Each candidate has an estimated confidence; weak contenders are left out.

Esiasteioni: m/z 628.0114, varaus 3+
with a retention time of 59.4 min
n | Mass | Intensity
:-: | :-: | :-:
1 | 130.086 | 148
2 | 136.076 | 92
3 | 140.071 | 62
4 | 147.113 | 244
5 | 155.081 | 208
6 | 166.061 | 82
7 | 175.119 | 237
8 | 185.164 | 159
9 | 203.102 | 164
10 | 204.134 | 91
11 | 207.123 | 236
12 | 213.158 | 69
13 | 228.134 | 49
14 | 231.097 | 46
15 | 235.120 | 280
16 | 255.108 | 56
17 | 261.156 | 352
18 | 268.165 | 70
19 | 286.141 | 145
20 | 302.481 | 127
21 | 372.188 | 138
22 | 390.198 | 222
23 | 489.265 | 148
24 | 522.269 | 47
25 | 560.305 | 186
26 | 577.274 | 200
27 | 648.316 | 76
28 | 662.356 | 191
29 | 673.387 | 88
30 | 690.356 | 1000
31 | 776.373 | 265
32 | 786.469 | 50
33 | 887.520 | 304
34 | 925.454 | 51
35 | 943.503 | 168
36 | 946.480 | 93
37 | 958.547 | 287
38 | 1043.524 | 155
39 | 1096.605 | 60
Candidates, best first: {"DRFASIPHATLIAVEGGK": 0.99}
Modifications: none
Elemental formula: C84H136N24O25
Theoretical neutral mass: 1881.0108 Da
Mass error: +0.8 ppm
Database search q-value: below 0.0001
Observed mass: 1881.012 Da
Peak identities:
  147.113 y1
  204.134 y2
  261.156 y3
  390.198 y4
  489.265 y5
  560.305 y6
  673.387 y7
  786.469 y8
  887.520 y9
  958.547 y10
  577.274 b5
  690.356 b6
  130.086 y1-NH3
  372.188 y4-H2O
  255.108 b2-NH3
  662.356 a6
  207.123 internal-PH-CO
  235.120 internal-PH
  286.141 internal-VEG

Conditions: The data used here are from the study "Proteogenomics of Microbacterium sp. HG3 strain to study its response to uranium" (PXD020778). Taxon: Microbacterium sp. Sample details: strain: HG3. For digestion, trypsin was used. What were the spectra measured on? Q Exactive HF.